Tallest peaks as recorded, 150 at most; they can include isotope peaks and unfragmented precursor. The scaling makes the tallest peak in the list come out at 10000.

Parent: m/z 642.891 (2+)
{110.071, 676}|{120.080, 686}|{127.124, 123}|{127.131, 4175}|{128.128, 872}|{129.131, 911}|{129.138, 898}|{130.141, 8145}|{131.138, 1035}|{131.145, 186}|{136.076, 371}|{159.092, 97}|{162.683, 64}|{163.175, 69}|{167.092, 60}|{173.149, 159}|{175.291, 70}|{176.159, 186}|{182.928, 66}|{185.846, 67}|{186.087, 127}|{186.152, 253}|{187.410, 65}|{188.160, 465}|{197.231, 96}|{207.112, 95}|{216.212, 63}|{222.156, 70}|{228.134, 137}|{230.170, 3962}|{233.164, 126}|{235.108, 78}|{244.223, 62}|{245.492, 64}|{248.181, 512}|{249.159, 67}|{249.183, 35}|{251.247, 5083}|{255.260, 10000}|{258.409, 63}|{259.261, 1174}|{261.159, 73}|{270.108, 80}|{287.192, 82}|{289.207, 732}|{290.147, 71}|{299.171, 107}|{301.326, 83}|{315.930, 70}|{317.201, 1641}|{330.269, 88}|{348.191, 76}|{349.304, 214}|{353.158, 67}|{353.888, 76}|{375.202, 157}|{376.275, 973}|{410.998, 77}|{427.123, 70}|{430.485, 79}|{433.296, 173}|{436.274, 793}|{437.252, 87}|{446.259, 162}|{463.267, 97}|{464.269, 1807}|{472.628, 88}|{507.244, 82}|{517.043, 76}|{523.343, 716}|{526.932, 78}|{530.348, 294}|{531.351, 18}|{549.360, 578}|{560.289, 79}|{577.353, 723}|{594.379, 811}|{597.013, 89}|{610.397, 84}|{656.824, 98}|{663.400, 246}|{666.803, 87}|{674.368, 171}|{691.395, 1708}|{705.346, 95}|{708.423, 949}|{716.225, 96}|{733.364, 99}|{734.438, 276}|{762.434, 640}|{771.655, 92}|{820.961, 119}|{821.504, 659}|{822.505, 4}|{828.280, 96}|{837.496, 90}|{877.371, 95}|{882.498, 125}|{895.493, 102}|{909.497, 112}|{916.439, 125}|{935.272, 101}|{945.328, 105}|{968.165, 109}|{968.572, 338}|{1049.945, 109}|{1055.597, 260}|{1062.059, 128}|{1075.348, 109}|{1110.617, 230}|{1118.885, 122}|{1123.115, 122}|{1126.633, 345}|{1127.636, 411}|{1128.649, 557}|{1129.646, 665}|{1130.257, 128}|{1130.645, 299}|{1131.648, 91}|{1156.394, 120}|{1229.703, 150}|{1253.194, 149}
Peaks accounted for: 120.080 -> imm F, 127.124 -> tag reporter, 127.131 -> tag reporter, 128.128 -> tag reporter, 129.131 -> tag reporter, 129.138 -> tag reporter, 130.141 -> tag reporter, 131.138 -> tag reporter, 131.145 -> tag reporter, 230.170 -> cleaved tag, 289.207 -> a1, 299.171 -> internal-INA, 317.201 -> b1, 375.202 -> internal-FIN, 376.275 -> y1, 436.274 -> a2, 446.259 -> b2-H2O, 464.269 -> b2, 523.343 -> y2, 549.360 -> a3, 577.353 -> b3, 594.379 -> y3, 663.400 -> a4, 674.368 -> b4-NH3, 691.395 -> b4, 708.423 -> y4, 734.438 -> a5, 762.434 -> b5, 821.504 -> y5, 822.505 -> y5 isotope, 909.497 -> b6, 968.572 -> y6
Peptide call: (tmt)-SFINAFK(tmt)
Confidence: 0.99
Modifications: a TMT 6/10/11-plex tag on the N-terminus and a TMT 6/10/11-plex tag on K7
Elemental formula: C56[13C]8H99N11[15N]2O14
Calculated monoisotopic mass: 1283.7644 Da
Backbone bonds with an ion: 6 of 6
Observed mass: 1283.767 Da
Order taken from the database: none

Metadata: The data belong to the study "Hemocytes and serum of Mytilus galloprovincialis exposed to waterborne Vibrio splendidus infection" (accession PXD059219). Biological source: Mytilus galloprovincialis. Proteolysis: trypsin. The measurements were made on LTQ Orbitrap Elite.